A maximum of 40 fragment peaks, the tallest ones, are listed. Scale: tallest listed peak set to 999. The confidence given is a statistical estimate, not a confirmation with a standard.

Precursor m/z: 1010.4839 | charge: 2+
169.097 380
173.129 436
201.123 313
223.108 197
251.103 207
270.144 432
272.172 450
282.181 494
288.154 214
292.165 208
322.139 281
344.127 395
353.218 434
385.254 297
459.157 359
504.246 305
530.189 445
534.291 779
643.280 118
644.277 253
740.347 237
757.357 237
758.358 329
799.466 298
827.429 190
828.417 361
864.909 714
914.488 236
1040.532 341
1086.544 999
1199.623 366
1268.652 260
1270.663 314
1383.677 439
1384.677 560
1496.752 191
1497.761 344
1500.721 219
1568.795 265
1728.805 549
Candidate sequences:
* YKPMDDAIGDDSEVVIPR (0.99)
Chemical formula: C87H138N22O31S | Explained intensity: 40% | Taxon: Nematostella vectensis | Observed mass: 2018.953 Da
Interpreted peaks: y2 272.172, y3 385.254, y7 799.466, y8 914.488, y10 1086.544, y11 1199.623, y12 1270.663, y14 1500.721, y16 1728.805, y16(2+) 864.909, b2 292.165, int(PMD) 344.127, int(PMDD) 459.157, int(PMDDA) 530.189

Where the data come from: Sample species: Nematostella vectensis. Enzyme: trypsin. The spectra come from Q Exactive, and fragmentation was by HCD.